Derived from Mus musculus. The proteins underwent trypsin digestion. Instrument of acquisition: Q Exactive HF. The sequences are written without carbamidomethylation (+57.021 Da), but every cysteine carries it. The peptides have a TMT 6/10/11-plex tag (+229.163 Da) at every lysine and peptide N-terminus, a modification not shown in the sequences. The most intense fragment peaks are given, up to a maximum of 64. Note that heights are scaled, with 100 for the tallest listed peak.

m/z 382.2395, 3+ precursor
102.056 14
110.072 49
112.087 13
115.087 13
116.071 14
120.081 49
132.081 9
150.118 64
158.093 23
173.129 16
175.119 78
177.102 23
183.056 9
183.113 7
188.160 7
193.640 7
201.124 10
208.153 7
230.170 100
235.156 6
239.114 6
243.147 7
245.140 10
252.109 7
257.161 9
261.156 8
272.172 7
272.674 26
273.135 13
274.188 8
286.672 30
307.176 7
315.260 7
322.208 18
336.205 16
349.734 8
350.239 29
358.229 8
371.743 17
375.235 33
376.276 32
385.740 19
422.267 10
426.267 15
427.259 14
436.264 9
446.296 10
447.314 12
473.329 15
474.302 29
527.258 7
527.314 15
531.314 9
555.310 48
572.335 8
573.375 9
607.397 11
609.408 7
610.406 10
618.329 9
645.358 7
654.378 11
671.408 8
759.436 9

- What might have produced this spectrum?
  RGEVVTVR
Confidence: 99%
Next best: none close

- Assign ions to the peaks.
  102.056: immonium E | 112.087: immonium R-NH3 | 158.093: y1-NH3 | 175.119: y1 | 193.640: b1^2 | 230.170: intact tag | 257.161: y2-NH3 | 274.188: y2 | 286.672: b3^2 | 336.205: b4^2 | 375.235: y3 | 385.740: b5^2 | 426.267: b2-NH3 | 427.259: b6-H2O^2 | 436.264: b6^2 | 474.302: y4 | 555.310: b3-NH3 | 572.335: b3 | 573.375: y5 | 654.378: b4-NH3 | 671.408: b4 | 759.436: y7

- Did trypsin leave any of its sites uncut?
  Yes, 1; the enzyme did not cut after R1.

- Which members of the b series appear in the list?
  b1, b3, b4, b5 and b6.

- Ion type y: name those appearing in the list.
  y1, y2, y3, y4, y5 and y7.